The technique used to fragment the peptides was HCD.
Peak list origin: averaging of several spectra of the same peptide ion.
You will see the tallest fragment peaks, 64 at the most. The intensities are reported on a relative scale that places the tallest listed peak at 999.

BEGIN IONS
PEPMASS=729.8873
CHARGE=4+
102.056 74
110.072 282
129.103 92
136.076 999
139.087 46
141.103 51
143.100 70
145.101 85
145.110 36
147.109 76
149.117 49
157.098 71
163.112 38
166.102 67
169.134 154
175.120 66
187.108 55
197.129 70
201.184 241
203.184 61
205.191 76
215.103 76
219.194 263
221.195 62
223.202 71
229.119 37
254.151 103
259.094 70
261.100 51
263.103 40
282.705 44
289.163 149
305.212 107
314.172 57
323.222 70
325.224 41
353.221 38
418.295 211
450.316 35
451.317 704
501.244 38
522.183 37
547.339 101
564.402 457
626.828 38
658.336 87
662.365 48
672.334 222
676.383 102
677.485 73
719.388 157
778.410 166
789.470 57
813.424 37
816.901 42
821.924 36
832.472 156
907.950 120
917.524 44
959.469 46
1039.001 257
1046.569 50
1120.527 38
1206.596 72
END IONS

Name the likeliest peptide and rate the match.
[iTRAQ8plex]-LEEIQEC[Carbamidomethyl]HLVSGDFDYLLK[iTRAQ8plex]
Certainty: 99%

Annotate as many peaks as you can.
451.317 is y1 | 564.402 is y2 | 282.705 is y2(2+) | 677.485 is y3 | 418.295 is b1 | 547.339 is b2 | 676.383 is b3 | 789.470 is b4 | 917.524 is b5 | 1046.569 is b6 | 1206.596 is b7 | 672.334 is b8(2+) | 778.410 is b10(2+) | 821.924 is b11(2+) | 907.950 is b13(2+) | 1039.001 is b15(2+) | 1120.527 is b16(2+) | 187.108 is internal-VS | 259.094 is internal-EE | 263.103 is internal-DF | 102.056 is Imm-E | 110.072 is Imm-H | 136.076 is Imm-Y | 305.212 is tag ion

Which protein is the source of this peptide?
Leucine-responsive regulatory protein (lrp, P0ACJ0), residues 100 to 118.